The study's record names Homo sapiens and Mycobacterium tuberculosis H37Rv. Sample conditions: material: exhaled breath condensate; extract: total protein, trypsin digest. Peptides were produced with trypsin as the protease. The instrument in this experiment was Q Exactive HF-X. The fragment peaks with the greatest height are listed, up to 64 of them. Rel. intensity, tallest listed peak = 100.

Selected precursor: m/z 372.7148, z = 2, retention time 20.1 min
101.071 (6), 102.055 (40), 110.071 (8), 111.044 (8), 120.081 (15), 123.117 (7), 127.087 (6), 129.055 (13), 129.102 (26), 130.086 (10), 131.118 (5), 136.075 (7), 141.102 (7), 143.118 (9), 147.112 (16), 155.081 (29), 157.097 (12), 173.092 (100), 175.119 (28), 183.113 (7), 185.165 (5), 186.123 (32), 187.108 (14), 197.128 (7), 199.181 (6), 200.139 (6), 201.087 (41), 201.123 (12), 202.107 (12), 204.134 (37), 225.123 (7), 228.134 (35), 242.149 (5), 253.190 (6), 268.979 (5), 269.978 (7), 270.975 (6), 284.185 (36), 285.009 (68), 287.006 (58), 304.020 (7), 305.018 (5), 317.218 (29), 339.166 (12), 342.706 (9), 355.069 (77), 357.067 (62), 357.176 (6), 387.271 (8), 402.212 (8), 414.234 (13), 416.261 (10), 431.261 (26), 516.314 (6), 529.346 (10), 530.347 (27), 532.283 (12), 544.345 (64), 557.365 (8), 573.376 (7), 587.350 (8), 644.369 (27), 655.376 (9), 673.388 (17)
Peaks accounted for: 173.092 -> a2, 544.345 -> y5, 201.087 -> b2, 102.055 -> E immonium, 204.134 -> y2, 186.123 -> y2-H2O, 317.218 -> y3, 129.102 -> y1-H2O, 431.261 -> y4, 673.388 -> y6, 147.112 -> y1, 187.108 -> y2-NH3, 414.234 -> y4-NH3, 339.166 -> int ELN-H2O, 130.086 -> y1-NH3, 655.376 -> y6-H2O, 357.176 -> int ELN
First choice: AELNLGK
Posterior probability: 0.99
Mods: none | Chemical formula: C32H57N9O11 | Monoisotopic mass: 743.4178 Da | Error: -3.6 ppm | Share of listed intensity explained: 40% | Bonds covered: 6 of 6 | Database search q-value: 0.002